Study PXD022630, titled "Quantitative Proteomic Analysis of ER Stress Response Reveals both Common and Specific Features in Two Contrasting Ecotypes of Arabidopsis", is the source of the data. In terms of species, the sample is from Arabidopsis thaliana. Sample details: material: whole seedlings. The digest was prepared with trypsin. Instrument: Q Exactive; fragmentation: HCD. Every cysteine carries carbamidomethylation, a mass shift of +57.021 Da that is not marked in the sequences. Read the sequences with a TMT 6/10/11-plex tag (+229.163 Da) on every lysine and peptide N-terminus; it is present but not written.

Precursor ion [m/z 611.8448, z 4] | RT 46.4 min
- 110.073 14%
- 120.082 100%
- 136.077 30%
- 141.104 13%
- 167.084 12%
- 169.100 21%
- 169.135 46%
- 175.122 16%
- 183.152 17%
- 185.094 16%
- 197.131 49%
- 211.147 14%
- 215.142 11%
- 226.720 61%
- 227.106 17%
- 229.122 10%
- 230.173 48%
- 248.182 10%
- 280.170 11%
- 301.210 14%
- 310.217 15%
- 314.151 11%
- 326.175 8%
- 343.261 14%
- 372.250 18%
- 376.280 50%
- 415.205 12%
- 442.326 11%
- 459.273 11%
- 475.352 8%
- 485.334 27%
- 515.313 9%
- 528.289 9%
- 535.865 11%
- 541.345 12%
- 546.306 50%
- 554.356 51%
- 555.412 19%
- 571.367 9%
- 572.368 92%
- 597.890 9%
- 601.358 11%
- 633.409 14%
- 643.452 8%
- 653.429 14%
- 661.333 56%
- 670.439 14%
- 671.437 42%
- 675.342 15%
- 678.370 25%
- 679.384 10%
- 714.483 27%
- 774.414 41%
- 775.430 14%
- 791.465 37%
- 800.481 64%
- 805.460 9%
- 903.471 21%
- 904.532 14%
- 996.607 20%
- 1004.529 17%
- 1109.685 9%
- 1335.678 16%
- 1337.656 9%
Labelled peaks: y1 +R at 175.12 | y4 +GNL at 459.27 | y5 +S at 546.31 | y6 +D at 661.33 | y7 +I at 774.41 | y8 +E at 903.47 | y12 at 1335.68 | b1 +A at 301.21 | b2 +A at 372.25 | b3 +L at 485.33 | b4 +S at 572.37 | b5 +V at 671.44 | b6 +E at 800.48 | b8 +PV at 996.61 | b9 +L at 1109.69 | y5-H2O at 528.29 | b4-H2O at 554.36 | b5-H2O at 653.43 | PS-H2O internal at 167.08 | PV-CO internal at 169.14 | LP-CO internal at 183.15 | PS internal at 185.09 | PV internal at 197.13 | LP internal at 211.15 | EP internal at 227.11 | VE internal at 229.12 | PVL internal at 310.22 | VEP internal at 326.18 | PSFTEI internal at 675.34 | immonium F at 120.08 | cleaved tag at 230.17 | y7 M+1 at 775.43
Assignment: AALSVEPVLPSFTEIDSGNLR (prob. 99%)
Modified residues: only the fixed ones | Chemical formula: C106[13C]4H179N26[15N]O35 | Theoretical neutral mass: 2443.3161 Da | Mass error: +13.9 ppm | Matched intensity: 64% | Bond coverage: 14 of 20 | Precursor neutral mass: 2443.350 Da